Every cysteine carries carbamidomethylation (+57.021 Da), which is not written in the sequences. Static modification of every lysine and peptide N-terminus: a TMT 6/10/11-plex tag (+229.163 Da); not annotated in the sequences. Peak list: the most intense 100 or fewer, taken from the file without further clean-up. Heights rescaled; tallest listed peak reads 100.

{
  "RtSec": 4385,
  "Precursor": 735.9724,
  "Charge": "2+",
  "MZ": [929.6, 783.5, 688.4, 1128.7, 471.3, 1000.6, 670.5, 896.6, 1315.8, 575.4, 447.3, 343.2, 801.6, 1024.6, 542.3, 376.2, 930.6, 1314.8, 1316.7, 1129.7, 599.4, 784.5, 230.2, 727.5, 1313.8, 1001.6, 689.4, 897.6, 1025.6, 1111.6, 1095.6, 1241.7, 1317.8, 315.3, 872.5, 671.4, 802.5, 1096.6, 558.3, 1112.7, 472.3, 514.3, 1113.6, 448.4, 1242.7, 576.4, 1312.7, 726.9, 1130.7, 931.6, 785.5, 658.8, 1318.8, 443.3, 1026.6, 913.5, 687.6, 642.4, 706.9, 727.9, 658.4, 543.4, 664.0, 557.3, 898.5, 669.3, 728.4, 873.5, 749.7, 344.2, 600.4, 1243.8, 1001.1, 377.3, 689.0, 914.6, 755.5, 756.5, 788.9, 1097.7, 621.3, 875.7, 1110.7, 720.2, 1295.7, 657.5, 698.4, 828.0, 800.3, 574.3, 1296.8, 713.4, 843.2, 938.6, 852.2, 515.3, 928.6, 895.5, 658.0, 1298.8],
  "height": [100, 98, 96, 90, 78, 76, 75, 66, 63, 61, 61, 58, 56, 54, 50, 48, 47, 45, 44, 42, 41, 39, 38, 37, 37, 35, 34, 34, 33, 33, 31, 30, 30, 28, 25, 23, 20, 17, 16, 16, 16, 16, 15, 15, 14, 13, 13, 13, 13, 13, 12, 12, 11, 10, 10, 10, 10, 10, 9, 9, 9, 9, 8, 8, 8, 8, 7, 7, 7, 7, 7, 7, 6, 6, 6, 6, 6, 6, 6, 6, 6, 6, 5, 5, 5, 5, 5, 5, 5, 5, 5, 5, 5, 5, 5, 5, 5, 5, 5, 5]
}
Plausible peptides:
* LQAGALLQAK (99%)
Error: -2.2 ppm; Bond coverage: 9 of 9; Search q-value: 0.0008; Protein match: Phakinin (BFSP2, Q28177); Position in protein: 288-297; Residues the ladder does not order: none
Annotated peaks:
315.3,a1
343.2,b1
376.2,y1
377.3,y1 13C
443.3,a2
447.3,y2
448.4,y2 13C
471.3,b2
472.3,b2 13C
514.3,a3
542.3,b3
543.4,b3 13C
557.3,y3-18
558.3,y3-17
575.4,y3
576.4,y3 13C
599.4,b4
600.4,b4 13C
642.4,a5
670.5,b5 or y4-18
688.4,y4
726.9,precursor-18^2+
755.5,a6
783.5,b6
784.5,b6 13C
801.6,y5
802.5,y5 13C
872.5,y6
873.5,y6 13C
896.6,b7
897.6,b7 13C
929.6,y7
930.6,y7 13C
1000.6,y8
1024.6,b8
1025.6,b8 13C
1095.6,b9
1096.6,b9 13C
1110.7,y9-18
1128.7,y9
1129.7,y9 13C

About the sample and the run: Species listed for the study: Homo sapiens and Bos taurus. The sample: material: eye lens; extract: tryptic peptides, high-pH reversed-phase fraction; fraction: 4. Protease: trypsin. Acquisition details: instrument Orbitrap Fusion Lumos, fragmentation CID. Fragment masses are of low resolution, good to about 0.5 m/z.